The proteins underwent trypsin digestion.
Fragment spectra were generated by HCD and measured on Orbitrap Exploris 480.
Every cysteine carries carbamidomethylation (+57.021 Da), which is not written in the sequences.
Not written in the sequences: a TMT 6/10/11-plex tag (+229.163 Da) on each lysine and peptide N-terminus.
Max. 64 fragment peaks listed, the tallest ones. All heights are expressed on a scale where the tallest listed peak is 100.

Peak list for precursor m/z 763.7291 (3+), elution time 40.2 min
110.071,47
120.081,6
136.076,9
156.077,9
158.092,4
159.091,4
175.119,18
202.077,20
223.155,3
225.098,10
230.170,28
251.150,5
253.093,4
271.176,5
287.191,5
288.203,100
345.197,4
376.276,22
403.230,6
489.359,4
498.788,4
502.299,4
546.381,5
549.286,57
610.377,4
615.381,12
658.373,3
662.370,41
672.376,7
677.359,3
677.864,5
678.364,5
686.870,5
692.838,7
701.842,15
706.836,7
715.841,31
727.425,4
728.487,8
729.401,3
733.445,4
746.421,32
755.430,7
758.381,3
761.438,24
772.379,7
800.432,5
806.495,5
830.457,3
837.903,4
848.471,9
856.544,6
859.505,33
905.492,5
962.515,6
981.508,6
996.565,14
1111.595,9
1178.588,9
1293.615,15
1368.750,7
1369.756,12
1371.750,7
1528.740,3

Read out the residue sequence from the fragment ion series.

Neutral precursor mass: 2288.165 Da, from m/z 763.7291 at charge 3+.

y ladder (C-terminus first), start = water + proton (19.018):
y1 175.119: +156.101 = R
y2 288.203: +113.084 = L/I
y3 403.230: +115.027 = D
y4 502.299: +99.069 = V
y5 615.381: +113.082 = L/I
y6 746.421: +131.040 = M
y7 859.505: +113.084 = L/I
y8 996.565: +137.060 = H
y9 1111.595: +115.030 = possibly D
y ion 1528.740: +417.145 = residues left unassigned
The whole peptide (MH+) lies 760.43 above the last y ion, matching residues left unassigned

b-ion ladder, read starting at the N-terminus, from a single proton (1.007):
b1 287.191: +286.184 = G with the terminal +229.16
b3 549.286: +262.095 = a gap (could be D + F, or M + M, in either order)
b4 662.370: +113.084 = L/I
b5 761.438: +99.068 = V
b6 848.471: +87.033 = S
b7 905.492: +57.021 = G
b8 962.515: +57.023 = G
b10 1178.588: +216.073 = a gap (could be D + T, or E + S, in either order)
b11 1293.615: +115.027 = possibly D

Reading, N- to C-terminus: G<262.095>LVSGG<216.073><115.027>HLMLVDLR (unresolved stretches are given as masses). Leu and Ile weigh the same, so both are written L.

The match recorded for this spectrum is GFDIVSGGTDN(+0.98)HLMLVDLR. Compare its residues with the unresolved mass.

262.095: FD, 262.095 by calculation
216.073: TD, 216.075 by calculation
115.027: N(+0.98), 115.027 by calculation
The peptide's calculated mass is 2288.167 Da.

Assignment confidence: confident
Peak annotations:
ion	m/z
y(1)	175.119
y(2)	288.203
y(3)	403.230
y(4)	502.299
y(5)	615.381
y(6)	746.421
y(7)	859.505
y(8)	996.565
y(8)^2	498.788
y(9)	1111.595
y(14)	1528.740
b(1)	287.191
b(3)	549.286
b(4)	662.370
b(5)	761.438
b(6)	848.471
b(7)	905.492
b(8)	962.515
b(10)	1178.588
b(11)	1293.615
b(12)^2	715.841
b(13)^2	772.379
b(14)^2	837.903
y(1)-NH3	158.092
y(2)-NH3	271.176
y(6)-NH3	729.401
b(6)-H2O	830.457
b(12)-H2O^2	706.836
a(5)	733.445
internal HL-CO	223.155
internal N(+0.98)H-CO	225.098
internal HL	251.150
internal N(+0.98)H	253.093
imm H	110.071
imm F	120.081
cleaved tag	230.170